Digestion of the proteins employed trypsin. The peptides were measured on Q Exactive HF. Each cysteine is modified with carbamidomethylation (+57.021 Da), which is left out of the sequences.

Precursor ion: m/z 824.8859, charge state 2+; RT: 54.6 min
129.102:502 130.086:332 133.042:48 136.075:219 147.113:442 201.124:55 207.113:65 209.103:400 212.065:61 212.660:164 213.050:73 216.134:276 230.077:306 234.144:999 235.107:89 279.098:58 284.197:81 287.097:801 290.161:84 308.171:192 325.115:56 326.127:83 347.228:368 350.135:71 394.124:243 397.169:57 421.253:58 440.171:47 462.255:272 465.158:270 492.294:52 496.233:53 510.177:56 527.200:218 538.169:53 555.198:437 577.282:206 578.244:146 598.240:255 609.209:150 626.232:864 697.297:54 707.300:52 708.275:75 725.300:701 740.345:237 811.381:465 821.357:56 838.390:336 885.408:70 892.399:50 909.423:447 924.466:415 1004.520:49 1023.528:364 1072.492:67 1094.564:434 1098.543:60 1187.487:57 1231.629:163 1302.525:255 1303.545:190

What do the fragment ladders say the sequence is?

The 2+ precursor ion, m/z 824.8859, has neutral mass 1647.757 Da.

y ions read from the C-terminal end; the starting point is water plus a proton (19.018):
y1 147.113: +128.095 = K
y2 234.144: +87.031 = S
y3 347.228: +113.084 = L/I
y4 462.255: +115.027 = D
y5 577.282: +115.027 = D
y6 740.345: +163.063 = Y
y7 811.381: +71.036 = A
y8 924.466: +113.085 = L/I
y9 1023.528: +99.062 = V
y10 1094.564: +71.036 = A
y11 1231.629: +137.065 = H
The whole peptide (MH+) lies 417.14 above the last y ion, matching a stretch that the mass alone does not identify

Take a proton (1.007) as the start and read the b series from the N-terminus:
b2 230.077: +229.070 = a gap consistent with D + N
b3 287.097: +57.020 = G
b5 555.198: +268.101 = a gap consistent with H + M
b6 626.232: +71.034 = A
b7 725.300: +99.068 = V
b8 838.390: +113.090 = L/I
b9 909.423: +71.033 = A
b10 1072.492: +163.069 = Y

The complement of y 1231.629 lies 131.05 from b 287.097: M

These singly charged ions give only part of the sequence: (229.070 Da)GMHAVLAYDDLSK. Leu and Ile weigh the same, so both are written L.

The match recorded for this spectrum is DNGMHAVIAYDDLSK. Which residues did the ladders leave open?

The gap of 229.070 is DN, calculated 229.070.
The whole peptide comes to 1647.756 Da, against 1647.757 measured.

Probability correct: 0.99
Peak labels:
- 129.102: y1-H2O
- 130.086: y1-NH3
- 136.075: imm(Y)
- 147.113: y1
- 201.124: int(LS)
- 207.113: int(AY-CO)
- 209.103: int(HA)
- 212.065: b2-H2O
- 213.050: b2-NH3
- 216.134: y2-H2O
- 230.077: b2
- 234.144: y2
- 235.107: int(AY)
- 279.098: int(YD)
- 284.197: int(AVI)
- 287.097: b3
- 308.171: int(HAV)
- 326.127: int(GMH)
- 347.228: y3
- 350.135: int(AYD)
- 394.124: int(YDD)
- 421.253: int(HAVI)
- 440.171: int(NGMH)
- 462.255: y4
- 465.158: int(AYDD)
- 527.200: a5
- 538.169: b5-NH3
- 555.198: b5
- 577.282: y5
- 598.240: a6
- 609.209: b6-NH3
- 626.232: b6
- 707.300: b7-H2O
- 708.275: b7-NH3
- 725.300: b7
- 740.345: y6
- 811.381: y7
- 821.357: b8-NH3
- 838.390: b8
- 892.399: b9-NH3
- 909.423: b9
- 924.466: y8
- 1023.528: y9
- 1072.492: b10
- 1094.564: y10
- 1231.629: y11
- 1302.525: b12